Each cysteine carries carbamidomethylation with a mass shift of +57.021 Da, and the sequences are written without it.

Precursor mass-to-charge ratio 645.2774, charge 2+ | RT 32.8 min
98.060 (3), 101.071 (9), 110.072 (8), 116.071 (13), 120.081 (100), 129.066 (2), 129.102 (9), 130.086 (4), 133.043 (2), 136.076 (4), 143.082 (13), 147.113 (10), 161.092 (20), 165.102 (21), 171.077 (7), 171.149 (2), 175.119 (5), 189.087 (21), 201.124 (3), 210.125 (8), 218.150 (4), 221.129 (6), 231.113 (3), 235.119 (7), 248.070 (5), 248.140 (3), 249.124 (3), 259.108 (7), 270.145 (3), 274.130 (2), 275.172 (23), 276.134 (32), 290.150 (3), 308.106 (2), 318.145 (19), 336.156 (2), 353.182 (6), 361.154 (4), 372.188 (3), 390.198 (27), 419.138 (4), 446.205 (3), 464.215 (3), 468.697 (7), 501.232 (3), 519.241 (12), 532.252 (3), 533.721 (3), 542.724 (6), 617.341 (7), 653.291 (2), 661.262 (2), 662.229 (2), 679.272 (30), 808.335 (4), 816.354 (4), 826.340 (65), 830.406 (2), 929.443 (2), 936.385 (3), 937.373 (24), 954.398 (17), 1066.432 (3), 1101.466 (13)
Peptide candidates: {"STFQFCEN[+0.9840]GAK": "99%"}
PTMs: deamidation on N8; Molecular formula: C55H80N14O20S; Precursor error: +0.7 ppm; Explained intensity: 77%; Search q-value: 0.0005
Peak labels:
ion	m/z
imm. Q	101.071
imm. F	120.081
int. GA	129.066
y1-H2O+	129.102
y1-NH3+	130.086
imm. C(cam)	133.043
y1+	147.113
a2+	161.092
b2-H2O+	171.077
b2+	189.087
y2-NH3+	201.124
y2+	218.150
int. TF-CO	221.129
int. TF-H2O	231.113
int. FQ-CO	248.140
int. TF	249.124
y3+	275.172
int. FQ	276.134
int. FC	308.106
b3-H2O+	318.145
b3+	336.156
y4-H2O+	372.188
y4+	390.198
b4-H2O+	446.205
b4+	464.215
y8-H2O++	468.697
y5-H2O+	501.232
y5+	519.241
y9-NH3++	542.724
y6-H2O+	661.262
y6+	679.272
y7-H2O+	808.335
y7+	826.340
y8-H2O+	936.385
y8-NH3+	937.373
y8+	954.398
y9+	1101.466

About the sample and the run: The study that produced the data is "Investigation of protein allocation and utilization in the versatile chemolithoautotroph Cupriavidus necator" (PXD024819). The biological source of the sample is Cupriavidus necator H16. Experimental condition: strain: H16 (DSM 428); genome: GCA_000009285.2; material: whole cells; setting: chemostat steady state; medium: minimal medium, ammonium limitation (fructose carbon source); dilution rate: 0.25 per hour. Enzyme: trypsin. Acquired on Q Exactive HF with HCD.